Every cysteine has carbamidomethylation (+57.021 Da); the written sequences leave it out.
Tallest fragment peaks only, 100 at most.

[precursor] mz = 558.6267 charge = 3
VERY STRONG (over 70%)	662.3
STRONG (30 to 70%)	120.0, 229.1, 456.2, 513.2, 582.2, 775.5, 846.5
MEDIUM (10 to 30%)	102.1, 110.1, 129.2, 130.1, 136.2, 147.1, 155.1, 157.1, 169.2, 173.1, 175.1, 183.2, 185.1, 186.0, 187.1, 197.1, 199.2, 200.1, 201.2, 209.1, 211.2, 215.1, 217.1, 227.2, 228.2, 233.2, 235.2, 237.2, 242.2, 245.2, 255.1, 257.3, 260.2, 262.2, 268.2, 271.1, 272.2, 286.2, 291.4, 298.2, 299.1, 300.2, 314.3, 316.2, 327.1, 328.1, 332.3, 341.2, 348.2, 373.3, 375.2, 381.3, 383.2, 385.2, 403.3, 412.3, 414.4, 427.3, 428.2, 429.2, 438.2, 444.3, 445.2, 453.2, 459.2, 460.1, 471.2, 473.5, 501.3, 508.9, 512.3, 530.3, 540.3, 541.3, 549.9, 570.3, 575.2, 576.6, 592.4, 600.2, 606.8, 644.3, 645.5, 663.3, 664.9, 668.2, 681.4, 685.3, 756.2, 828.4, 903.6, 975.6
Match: [Acetyl]-ADVQGSVEAISDSLLK (favoured)
Matched peaks: {"147.1": "y1", "229.1": "b2", "242.2": "y2-18", "260.2": "y2", "328.1": "b3", "373.3": "y3", "438.2": "b4-18", "456.2": "b4", "513.2": "b5", "575.2": "y5", "582.2": "b6-18", "600.2": "b6", "644.3": "y6-18", "662.3": "y6", "663.3": "y6 iso1", "775.5": "y7", "828.4": "b8", "846.5": "y8", "975.6": "y9"}

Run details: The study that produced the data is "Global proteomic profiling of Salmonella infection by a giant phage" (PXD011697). The sample derives from Salmonella phage SPN3US. Experimental condition: material: cells; medium: M9CA medium with glucose. Protein cleavage by trypsin. Source instrument: Orbitrap Fusion Lumos. MS2 resolution: low (0.5 m/z tolerance).